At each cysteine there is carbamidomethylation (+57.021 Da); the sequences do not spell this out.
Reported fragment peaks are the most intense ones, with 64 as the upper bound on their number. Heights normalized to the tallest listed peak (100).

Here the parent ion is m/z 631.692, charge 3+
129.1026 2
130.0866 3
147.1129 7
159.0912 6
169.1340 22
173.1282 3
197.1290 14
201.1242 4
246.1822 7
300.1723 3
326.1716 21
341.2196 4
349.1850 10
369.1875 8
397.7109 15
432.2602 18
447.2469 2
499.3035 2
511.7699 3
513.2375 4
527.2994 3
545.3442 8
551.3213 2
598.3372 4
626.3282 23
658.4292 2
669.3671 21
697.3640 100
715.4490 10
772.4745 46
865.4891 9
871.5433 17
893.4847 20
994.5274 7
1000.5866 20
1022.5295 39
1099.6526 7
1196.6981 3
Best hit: RPDGSLAPVEVGGLIWVK (prob. 0.99)
Theoretical neutral mass: 1892.0520 Da
Explained intensity: 98%
Bond coverage: 14 of 17
Species: Brucella abortus
Ions assigned: y1-H2O at 129.10, y1-NH3 at 130.09, y1 at 147.11, imm. W at 159.09, PV-CO internal at 169.13, SL-CO internal at 173.13, PV internal at 197.13, SL internal at 201.12, y2 at 246.18, IW internal at 300.17, PVE internal at 326.17, GGLI internal at 341.22, b7^2 at 349.19, b3 at 369.19, b8^2 at 397.71, y3 at 432.26, b9^2 at 447.25, b10^2 at 511.77, b5 at 513.24, y4 at 545.34, b6 at 626.33, y5 at 658.43, a7 at 669.37, b7 at 697.36, y6 at 715.45, y7 at 772.47, a9 at 865.49, y8 at 871.54, b9 at 893.48, a10 at 994.53, y9 at 1000.59, b10 at 1022.53, y10 at 1099.65, y11 at 1196.70

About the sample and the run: The material is from Brucella abortus. Digestion of the proteins employed trypsin. The instrument used was Q Exactive.